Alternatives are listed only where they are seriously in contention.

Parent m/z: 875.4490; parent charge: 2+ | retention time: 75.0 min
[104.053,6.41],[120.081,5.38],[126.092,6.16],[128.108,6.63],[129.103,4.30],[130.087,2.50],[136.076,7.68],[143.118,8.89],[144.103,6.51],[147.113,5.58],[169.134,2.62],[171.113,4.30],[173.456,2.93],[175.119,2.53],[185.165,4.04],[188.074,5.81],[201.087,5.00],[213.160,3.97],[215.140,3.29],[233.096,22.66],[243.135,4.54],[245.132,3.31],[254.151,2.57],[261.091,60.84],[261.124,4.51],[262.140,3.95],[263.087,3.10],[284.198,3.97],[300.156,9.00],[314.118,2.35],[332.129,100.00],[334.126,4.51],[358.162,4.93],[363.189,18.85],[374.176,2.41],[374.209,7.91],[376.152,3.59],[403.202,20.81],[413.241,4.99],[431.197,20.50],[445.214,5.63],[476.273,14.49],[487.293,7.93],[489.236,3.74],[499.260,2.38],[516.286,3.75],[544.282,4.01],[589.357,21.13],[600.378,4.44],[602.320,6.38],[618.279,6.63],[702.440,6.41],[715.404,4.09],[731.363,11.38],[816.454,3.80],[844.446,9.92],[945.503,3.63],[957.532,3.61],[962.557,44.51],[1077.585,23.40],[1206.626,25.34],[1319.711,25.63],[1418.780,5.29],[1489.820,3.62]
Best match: MEAVLEDPYILITDK
Confidence: 99%
Close rivals: none
Molecular formula: C79H128N16O26S; Calculated mass: 1748.8906 Da; Backbone bonds with an ion: 12 of 14; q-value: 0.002; Measured neutral mass: 1748.883 Da
What each peak is:
- immonium M, 104.053
- y(1)-H2O, 129.103
- y(1)-NH3, 130.087
- immonium Y, 136.076
- int. AV-CO, 143.118
- y(1), 147.113
- int. AV, 171.113
- int. VL-CO, 185.165
- int. EA, 201.087
- int. VL, 213.160
- int. IT, 215.140
- a(2), 233.096
- int. LE, 243.135
- b(2), 261.091
- int. PY, 261.124
- y(2), 262.140
- int. AVL, 284.198
- int. EAV, 300.156
- b(3)-H2O, 314.118
- b(3), 332.129
- int. LED, 358.162
- y(3), 363.189
- int. PYI, 374.209
- int. DPY, 376.152
- a(4), 403.202
- int. EAVL, 413.241
- b(4), 431.197
- y(4), 476.273
- int. PYIL, 487.293
- int. DPYI, 489.236
- a(5), 516.286
- b(5), 544.282
- y(5), 589.357
- int. PYILI, 600.378
- y(6), 702.440
- y(8), 962.557
- y(9), 1077.585
- y(10), 1206.626
- y(11), 1319.711
- y(12), 1418.780
- y(13), 1489.820

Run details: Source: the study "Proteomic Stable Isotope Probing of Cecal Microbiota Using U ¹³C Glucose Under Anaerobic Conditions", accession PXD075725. Sample conditions: organism: mouse cecal microbiota; treatment: 100% U-13C glucose labelling; medium: deoxygenated M9 medium with 0.3 g/L sodium thioglycolate; setting: anaerobic incubation. The digestion used trypsin. Peptides were fragmented with HCD and the spectra were recorded on Orbitrap Fusion Lumos.